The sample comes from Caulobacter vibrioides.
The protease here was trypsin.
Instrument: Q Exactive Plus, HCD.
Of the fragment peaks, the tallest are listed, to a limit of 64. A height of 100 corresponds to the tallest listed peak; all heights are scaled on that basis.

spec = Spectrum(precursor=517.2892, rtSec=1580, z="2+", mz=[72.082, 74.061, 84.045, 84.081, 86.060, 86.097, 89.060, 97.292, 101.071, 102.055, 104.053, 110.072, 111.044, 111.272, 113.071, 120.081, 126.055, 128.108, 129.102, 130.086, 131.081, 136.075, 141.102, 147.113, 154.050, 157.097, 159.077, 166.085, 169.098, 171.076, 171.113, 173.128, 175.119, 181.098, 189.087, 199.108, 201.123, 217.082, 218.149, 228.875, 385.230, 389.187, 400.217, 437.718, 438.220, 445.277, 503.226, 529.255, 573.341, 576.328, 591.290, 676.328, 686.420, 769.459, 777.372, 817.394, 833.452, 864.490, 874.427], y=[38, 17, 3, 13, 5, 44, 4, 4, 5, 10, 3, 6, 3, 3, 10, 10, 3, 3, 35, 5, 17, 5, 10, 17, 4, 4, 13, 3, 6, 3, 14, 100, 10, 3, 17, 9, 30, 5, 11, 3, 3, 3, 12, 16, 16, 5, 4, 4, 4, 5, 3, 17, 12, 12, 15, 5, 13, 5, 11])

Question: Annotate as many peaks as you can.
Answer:
* 147.113 = y(1) +K
* 218.149 = y(2) +A
* 445.277 = y(4) +NI
* 573.341 = y(5) +Q
* 686.420 = y(6) +L
* 833.452 = y(7) +M(+15.99)
* 201.123 = b(2) +TV
* 129.102 = y(1)-H2O
* 130.086 = y(1)-NH3
* 769.459 = y(7)-CH4SO
* 74.061 = a(1)
* 173.128 = a(2)
* 389.187 = internal M(+15.99)LQ
* 503.226 = internal M(+15.99)LQN
* 72.082 = imm V
* 84.045 = imm Q-NH3
* 84.081 = imm K-NH3
* 86.097 = imm L/I
* 101.071 = imm Q
* 104.053 = imm M

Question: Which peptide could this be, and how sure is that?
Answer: TVM(+15.99)LQNIAK
Estimated confidence: 99%

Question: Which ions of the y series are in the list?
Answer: y1, y2, y4, y5, y6 and y7.